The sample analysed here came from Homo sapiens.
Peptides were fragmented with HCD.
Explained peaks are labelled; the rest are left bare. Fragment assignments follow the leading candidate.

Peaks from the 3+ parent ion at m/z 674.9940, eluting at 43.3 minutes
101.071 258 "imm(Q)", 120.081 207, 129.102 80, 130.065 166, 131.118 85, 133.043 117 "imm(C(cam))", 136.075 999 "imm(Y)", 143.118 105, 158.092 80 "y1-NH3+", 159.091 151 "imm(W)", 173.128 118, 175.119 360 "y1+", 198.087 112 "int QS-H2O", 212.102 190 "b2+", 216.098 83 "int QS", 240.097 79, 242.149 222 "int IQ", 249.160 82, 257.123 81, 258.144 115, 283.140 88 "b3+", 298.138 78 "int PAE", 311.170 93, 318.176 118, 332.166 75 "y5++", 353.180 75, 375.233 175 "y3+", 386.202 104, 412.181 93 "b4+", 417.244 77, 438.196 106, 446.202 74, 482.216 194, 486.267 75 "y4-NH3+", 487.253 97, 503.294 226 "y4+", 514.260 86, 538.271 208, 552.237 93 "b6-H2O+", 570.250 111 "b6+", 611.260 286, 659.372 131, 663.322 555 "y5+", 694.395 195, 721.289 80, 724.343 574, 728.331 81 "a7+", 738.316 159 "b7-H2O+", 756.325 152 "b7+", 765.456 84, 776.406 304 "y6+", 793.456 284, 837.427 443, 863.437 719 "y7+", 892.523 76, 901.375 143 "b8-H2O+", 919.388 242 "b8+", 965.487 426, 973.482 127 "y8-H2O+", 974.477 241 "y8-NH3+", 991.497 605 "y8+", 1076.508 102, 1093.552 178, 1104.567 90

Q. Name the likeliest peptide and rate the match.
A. NPAEGTWYIQSLC(cam)QSLR, probability 0.99

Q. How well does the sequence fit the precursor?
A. With a calculated m/z of 674.9949, the error comes to -1.4 ppm.

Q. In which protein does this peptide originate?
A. Caspase-8 (CASP8, Q14790), residues 414 to 430.